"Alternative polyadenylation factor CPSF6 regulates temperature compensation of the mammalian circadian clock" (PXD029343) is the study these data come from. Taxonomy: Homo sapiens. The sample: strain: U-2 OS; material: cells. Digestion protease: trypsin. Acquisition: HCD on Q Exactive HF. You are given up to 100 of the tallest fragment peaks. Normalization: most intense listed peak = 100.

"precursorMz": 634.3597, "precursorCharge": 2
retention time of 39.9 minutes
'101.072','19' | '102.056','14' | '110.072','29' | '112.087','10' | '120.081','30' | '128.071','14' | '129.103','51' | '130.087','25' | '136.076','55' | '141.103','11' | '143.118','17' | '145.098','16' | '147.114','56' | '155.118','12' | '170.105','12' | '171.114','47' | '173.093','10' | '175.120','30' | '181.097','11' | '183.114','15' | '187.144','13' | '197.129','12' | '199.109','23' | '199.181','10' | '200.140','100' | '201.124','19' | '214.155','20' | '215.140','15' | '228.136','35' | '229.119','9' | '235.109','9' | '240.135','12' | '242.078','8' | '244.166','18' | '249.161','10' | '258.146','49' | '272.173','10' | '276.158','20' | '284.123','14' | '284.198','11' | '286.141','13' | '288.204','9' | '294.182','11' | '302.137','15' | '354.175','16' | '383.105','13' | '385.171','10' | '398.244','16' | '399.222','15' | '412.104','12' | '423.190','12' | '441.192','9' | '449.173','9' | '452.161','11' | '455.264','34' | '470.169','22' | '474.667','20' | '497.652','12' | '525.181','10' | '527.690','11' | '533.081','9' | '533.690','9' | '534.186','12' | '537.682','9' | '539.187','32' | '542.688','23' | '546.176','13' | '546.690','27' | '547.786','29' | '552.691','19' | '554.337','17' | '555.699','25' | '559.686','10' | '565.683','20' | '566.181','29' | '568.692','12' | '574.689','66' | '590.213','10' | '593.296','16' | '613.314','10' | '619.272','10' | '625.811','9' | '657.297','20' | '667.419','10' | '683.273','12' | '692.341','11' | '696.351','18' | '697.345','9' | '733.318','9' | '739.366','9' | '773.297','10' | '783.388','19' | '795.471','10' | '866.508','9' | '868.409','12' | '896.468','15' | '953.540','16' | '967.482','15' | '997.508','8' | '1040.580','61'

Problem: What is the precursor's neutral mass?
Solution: Neutral mass = 2 × (m/z − 1.00728) = 1266.705 Da.

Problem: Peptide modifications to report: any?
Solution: No.

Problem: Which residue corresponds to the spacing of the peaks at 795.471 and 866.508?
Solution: The gap comes to 71.037. The residue that fits is alanine (A), residue mass 71.037.

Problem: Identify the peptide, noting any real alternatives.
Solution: NISSAQIVGPGPK
Posterior probability: 0.99
Also possible: -

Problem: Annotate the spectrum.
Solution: y(1) (147.11); y(2) (244.17); y(4) (398.24); y(5) (455.26); y(6) (554.34); y(7) (667.42); y(8) (795.47); y(9) (866.51); y(10) (953.54); y(11) (1040.58); b(2) (228.14); y(1)-H2O (129.10); y(1)-NH3 (130.09); b(4)-NH3 (385.17); b(7)-NH3 (697.35); a(2) (200.14); imm(Q) (101.07)